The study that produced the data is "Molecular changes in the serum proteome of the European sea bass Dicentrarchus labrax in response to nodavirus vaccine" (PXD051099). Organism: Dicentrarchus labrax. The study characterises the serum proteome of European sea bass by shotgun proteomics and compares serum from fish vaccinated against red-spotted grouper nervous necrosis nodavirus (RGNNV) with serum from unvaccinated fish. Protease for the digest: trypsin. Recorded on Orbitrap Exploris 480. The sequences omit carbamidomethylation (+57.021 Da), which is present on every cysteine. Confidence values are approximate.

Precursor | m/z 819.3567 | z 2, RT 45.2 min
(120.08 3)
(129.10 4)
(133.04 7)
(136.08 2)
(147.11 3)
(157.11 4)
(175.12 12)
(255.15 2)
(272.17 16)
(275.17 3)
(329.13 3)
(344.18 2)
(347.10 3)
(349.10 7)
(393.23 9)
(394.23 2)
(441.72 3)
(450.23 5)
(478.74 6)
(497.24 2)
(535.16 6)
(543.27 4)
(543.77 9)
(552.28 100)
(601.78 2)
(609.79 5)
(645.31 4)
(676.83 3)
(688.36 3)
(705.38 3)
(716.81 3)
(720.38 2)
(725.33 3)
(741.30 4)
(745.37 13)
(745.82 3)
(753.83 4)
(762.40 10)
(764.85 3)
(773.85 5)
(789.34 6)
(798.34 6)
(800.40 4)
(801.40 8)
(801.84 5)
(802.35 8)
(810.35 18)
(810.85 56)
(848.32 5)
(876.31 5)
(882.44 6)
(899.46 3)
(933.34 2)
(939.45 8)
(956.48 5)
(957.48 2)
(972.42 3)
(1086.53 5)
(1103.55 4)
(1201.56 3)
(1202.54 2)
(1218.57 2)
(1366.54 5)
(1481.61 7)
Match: MGCADFGHGGGYRPR (0.99)
Modifications: only the fixed ones
Chemical formula: C68H100N24O20S2
Precursor mass error: +0.1 ppm
Share of listed intensity explained: 78%
Backbone bonds with an ion: 11 of 14
Measured neutral mass: 1636.699 Da
Residues whose order the peaks leave open: G10-R13
Peak labels:
(120.08 3) [immonium F]
(129.10 4) [?]
(133.04 7) [immonium C(cam)]
(136.08 2) [immonium Y]
(147.11 3) [?]
(157.11 4) [y1-H2O+]
(175.12 12) [y1+]
(255.15 2) [y2-NH3+]
(272.17 16) [y2+]
(275.17 3) [?]
(329.13 3) [?]
(344.18 2) [?]
(347.10 3) [internal-CAD]
(349.10 7) [b3+]
(393.23 9) [?]
(394.23 2) [?]
(441.72 3) [y8-NH3++]
(450.23 5) [y8++]
(478.74 6) [y9++]
(497.24 2) [?]
(535.16 6) [b5+]
(543.27 4) [?]
(543.77 9) [y10-NH3++]
(552.28 100) [y10++]
(601.78 2) [?]
(609.79 5) [y11++]
(645.31 4) [y12++]
(676.83 3) [?]
(688.36 3) [y6-NH3+]
(705.38 3) [y6+]
(716.81 3) [y13-NH3++]
(720.38 2) [?]
(725.33 3) [y13++]
(741.30 4) [?]
(745.37 13) [y7-NH3+]
(745.82 3) [?]
(753.83 4) [y14++]
(762.40 10) [y7+]
(764.85 3) [?]
(773.85 5) [?]
(789.34 6) [?]
(798.34 6) [?]
(800.40 4) [?]
(801.40 8) [?]
(801.84 5) [?]
(802.35 8) [?]
(810.35 18) [precursor-H2O++]
(810.85 56) [precursor-NH3++]
(848.32 5) [a8+]
(876.31 5) [b8+]
(882.44 6) [y8-NH3+]
(899.46 3) [y8+]
(933.34 2) [b9+]
(939.45 8) [y9-NH3+]
(956.48 5) [y9+]
(957.48 2) [?]
(972.42 3) [?]
(1086.53 5) [y10-NH3+]
(1103.55 4) [y10+]
(1201.56 3) [y11-NH3+]
(1202.54 2) [?]
(1218.57 2) [y11+]
(1366.54 5) [b13+]
(1481.61 7) [?]